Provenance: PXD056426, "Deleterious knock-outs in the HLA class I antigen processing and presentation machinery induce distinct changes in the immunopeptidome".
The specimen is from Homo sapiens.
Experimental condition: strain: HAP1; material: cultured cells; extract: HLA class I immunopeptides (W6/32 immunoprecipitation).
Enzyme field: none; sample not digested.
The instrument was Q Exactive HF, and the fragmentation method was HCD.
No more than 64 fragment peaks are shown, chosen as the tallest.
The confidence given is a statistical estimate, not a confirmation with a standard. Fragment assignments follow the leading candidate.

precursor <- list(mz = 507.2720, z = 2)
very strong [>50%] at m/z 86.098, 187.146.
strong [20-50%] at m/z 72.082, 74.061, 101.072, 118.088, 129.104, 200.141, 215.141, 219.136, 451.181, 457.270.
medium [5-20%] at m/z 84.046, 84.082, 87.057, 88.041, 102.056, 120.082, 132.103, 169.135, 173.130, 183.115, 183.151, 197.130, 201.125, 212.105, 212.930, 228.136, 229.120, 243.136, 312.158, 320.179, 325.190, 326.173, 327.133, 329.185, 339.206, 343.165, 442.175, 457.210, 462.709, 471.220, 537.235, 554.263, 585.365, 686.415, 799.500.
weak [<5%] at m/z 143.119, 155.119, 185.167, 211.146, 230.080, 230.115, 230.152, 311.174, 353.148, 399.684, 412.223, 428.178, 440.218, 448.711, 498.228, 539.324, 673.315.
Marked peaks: y1 118.088 | y2 219.136 | b2 228.136 | b3 343.165 | b4 457.210 | b5 554.263 | y2-H2O 201.125 | y3-H2O 329.185 | y5-H2O 539.324 | b5-NH3 537.235 | a1 87.057 | a2 200.141 | int(NPI) 325.190 | int(DNP) 327.133 | int(PIQ) 339.206 | int(LDNP) 440.218 | imm. V 72.082 | imm. T 74.061 | imm. Q-NH3 84.046 | imm. L/I 86.098 | imm. D 88.041 | imm. Q 101.072
Potential peptides:
  NLDNPIQTV (0.99)
Modifications: none | Calculated mass: 1012.5189 Da | Mass error: +10.4 ppm | Matched intensity: 48% | Precursor neutral mass: 1012.529 Da | Stretches of unproven order: N1-L2, I6-Q7
Likely co-fragmented peptide: TLLTKPVEI, charge 2, m/z 507.32; its peaks: y1 132.103 | b2 215.141 | y4 457.270 | y5 585.365 | y6 686.415 | y7 799.500